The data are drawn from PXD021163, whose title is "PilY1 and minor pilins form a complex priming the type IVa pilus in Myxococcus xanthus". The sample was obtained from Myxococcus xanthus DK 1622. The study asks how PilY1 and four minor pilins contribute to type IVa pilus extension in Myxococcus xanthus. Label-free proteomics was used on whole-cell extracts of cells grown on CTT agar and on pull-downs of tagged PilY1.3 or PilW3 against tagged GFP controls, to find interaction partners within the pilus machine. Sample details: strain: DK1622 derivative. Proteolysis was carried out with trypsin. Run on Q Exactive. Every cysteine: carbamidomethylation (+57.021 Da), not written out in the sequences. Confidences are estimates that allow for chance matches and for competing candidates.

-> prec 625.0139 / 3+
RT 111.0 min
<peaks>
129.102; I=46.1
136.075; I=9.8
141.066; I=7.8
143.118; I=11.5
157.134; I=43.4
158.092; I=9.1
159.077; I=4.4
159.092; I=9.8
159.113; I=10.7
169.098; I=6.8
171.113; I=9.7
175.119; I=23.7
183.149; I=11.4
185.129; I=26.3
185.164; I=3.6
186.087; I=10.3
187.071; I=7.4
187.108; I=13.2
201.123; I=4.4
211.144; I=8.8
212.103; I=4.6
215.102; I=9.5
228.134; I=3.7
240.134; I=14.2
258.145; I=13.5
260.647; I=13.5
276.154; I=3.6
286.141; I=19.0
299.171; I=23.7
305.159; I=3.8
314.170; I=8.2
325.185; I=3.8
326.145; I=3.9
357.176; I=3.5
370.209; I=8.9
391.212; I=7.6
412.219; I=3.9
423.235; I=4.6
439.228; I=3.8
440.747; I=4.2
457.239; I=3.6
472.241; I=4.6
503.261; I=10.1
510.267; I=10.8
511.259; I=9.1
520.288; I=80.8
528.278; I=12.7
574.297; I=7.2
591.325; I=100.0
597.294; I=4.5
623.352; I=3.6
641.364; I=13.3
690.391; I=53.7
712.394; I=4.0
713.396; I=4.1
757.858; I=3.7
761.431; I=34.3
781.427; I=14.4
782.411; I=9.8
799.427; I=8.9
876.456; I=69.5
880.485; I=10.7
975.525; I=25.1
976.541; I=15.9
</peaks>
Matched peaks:
- y1+ +R, 175.119
- y3+ +TF, 423.235
- y4+ +P, 520.288
- y4++, 260.647
- y5+ +A, 591.325
- y6+ +V, 690.391
- y7+ +A, 761.431
- y8+ +D, 876.456
- y9+ +V, 975.525
- b2+ +AL, 185.129
- b3+ +N, 299.171
- b4+ +A, 370.209
- b5+ +S, 457.239
- b6+ +A, 528.278
- b7+ +L, 641.364
- b8+ +A, 712.394
- b9+ +S, 799.427
- y1-NH3+, 158.092
- y2-NH3+, 305.159
- y4-NH3+, 503.261
- y5-NH3+, 574.297
- b5-H2O+, 439.228
- b6-H2O+, 510.267
- b7-H2O+, 623.352
- b9-H2O+, 781.427
- b9-NH3+, 782.411
- b10-H2O+, 880.485
- a2+, 157.134
- internal AS-H2O, 141.066
- internal AV-CO, 143.118
- internal AS, 159.077
- internal SV-CO, 159.113
- internal AP, 169.098
- internal AV, 171.113
- internal NA, 186.087
- internal DA, 187.071
- internal SV, 187.108
- internal VD, 215.102
- internal LN, 228.134
- internal ASV-H2O, 240.134
- internal ASV, 258.145
- internal VDA, 286.141
- internal VVD, 314.170
- internal DAVA, 357.176
First choice: ALNASALASVVDAVAPTFR
How sure: confident
Lower-ranked matches: none in contention
Modifications: none | Error: +5.0 ppm | Intensity explained: 82% | Bonds covered: 16 of 18 | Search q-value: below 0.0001 | Source protein: Matrix-associated zinc metalloprotease FibA (fibA, Q1CZD2) | Location: 77-95 | Precursor neutral mass: 1872.020 Da